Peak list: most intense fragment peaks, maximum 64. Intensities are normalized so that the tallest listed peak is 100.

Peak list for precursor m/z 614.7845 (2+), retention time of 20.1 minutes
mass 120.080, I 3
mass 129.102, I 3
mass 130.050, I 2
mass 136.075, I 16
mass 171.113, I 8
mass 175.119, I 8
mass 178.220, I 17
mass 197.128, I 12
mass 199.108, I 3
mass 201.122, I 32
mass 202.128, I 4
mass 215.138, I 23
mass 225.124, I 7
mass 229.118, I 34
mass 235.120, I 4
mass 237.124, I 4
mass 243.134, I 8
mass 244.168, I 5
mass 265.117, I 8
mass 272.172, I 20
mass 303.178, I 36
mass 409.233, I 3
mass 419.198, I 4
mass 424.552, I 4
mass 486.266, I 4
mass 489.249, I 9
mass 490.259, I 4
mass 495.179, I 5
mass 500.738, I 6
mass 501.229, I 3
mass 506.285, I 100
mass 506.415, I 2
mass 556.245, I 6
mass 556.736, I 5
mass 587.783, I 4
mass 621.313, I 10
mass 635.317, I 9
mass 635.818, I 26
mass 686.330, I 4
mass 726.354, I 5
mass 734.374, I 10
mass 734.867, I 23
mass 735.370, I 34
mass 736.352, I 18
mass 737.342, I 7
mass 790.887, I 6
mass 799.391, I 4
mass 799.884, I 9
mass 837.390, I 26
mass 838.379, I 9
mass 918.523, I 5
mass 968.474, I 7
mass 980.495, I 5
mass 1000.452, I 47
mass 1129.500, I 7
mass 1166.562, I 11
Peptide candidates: {"VEYTDDPHPR": "almost certain"}
Chemical formula: C53H77N15O19
Explained intensity: 52%
Observed mass: 1227.554 Da
Peptide ends: one end was not made by the enzyme
Assigned peaks: {"136.075": "imm Y", "175.119": "y_1", "201.122": "a_2", "202.128": "a_2 13C", "229.118": "b_2", "235.120": "internal PH", "237.124": "internal YT-CO", "265.117": "internal YT", "272.172": "y_2", "409.233": "y_3", "419.198": "y_7²⁺", "500.738": "y_8²⁺", "506.285": "y_4", "556.245": "y_9-H2O²⁺", "556.736": "y_9-NH3²⁺", "621.313": "y_5", "736.352": "y_6", "837.390": "y_7", "1000.452": "y_8", "1129.500": "y_9"}

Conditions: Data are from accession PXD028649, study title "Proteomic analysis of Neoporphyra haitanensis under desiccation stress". Organism of origin: Pyropia haitanensis. Conditions of this sample: material: thalli; treatment: hydrated (control). Digestion protease: trypsin. Acquisition: HCD on Orbitrap Fusion Lumos.